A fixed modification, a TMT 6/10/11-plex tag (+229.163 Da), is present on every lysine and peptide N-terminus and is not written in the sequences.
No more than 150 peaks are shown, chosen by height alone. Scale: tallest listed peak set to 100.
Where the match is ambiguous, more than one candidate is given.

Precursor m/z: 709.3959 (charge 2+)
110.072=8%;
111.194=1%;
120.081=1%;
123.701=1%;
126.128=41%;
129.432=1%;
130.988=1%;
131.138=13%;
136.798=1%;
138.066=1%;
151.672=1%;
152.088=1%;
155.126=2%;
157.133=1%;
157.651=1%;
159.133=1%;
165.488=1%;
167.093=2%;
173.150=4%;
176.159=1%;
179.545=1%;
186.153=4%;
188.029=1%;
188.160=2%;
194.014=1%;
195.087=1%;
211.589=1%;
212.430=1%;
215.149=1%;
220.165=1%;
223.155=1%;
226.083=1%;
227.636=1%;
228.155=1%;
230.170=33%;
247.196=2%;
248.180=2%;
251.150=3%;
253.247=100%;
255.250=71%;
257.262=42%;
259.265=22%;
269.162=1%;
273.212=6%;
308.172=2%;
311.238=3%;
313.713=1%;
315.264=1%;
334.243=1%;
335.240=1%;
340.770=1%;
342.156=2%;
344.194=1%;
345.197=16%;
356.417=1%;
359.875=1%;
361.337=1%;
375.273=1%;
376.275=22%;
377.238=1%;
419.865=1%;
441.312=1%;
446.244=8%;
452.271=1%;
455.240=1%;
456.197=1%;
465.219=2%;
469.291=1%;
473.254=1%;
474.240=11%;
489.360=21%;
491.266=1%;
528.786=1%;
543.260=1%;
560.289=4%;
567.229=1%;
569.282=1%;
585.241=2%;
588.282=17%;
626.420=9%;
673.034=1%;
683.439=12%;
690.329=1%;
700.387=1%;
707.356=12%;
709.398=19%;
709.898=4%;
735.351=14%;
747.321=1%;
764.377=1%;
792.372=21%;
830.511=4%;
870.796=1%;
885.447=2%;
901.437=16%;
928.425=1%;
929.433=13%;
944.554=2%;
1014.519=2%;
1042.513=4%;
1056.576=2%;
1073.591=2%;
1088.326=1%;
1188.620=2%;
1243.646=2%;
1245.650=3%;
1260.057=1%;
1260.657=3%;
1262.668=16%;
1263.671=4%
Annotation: 126.128 (reporter ion); 230.170 (intact tag); 376.275 (y1+); 489.360 (y2+); 792.372 (b5+); 709.398 (parent++); 588.282 (b3+); 345.197 (b1+); 901.437 (a6+); 735.351 (b4+); 131.138 (reporter ion); 929.433 (b6+); 707.356 (a4+); 683.439 (y4+); 474.240 (b2+); 626.420 (y3+); 446.244 (a2+); 110.072 (Imm-H); 560.289 (a3+); 830.511 (y5+); 709.898 (parent++ iso1); 1042.513 (b7+); 1073.591 (y7+); 342.156 (internal-FGH); 465.219 (b6++); 1014.519 (a7+); 1056.576 (y7-NH3+); 944.554 (y6+); 308.172 (internal-GHL); 120.081 (Imm-F); 764.377 (a5+); 700.387 (parent-H2O++); 528.786 (y7-NH3++); 456.197 (internal-NFGH); 455.240 (internal-FGHL)
Leading candidate: DENFGHLK
Chance of being right: 99%
Modified residues: only the fixed ones
Calculated monoisotopic mass: 1416.7767 Da
Precursor error: +0.4 ppm
Cleavages seen: 7 of 7
Order not fixed by the main ion series: none

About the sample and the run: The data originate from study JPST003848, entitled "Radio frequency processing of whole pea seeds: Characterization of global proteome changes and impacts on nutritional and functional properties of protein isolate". The biological material was derived from Lathyrus oleraceus subsp. oleraceus. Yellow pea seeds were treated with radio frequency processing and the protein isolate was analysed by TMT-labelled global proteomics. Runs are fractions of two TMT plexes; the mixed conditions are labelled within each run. Sample conditions: material: seed protein isolate. Digested with trypsin. Run on Q Exactive.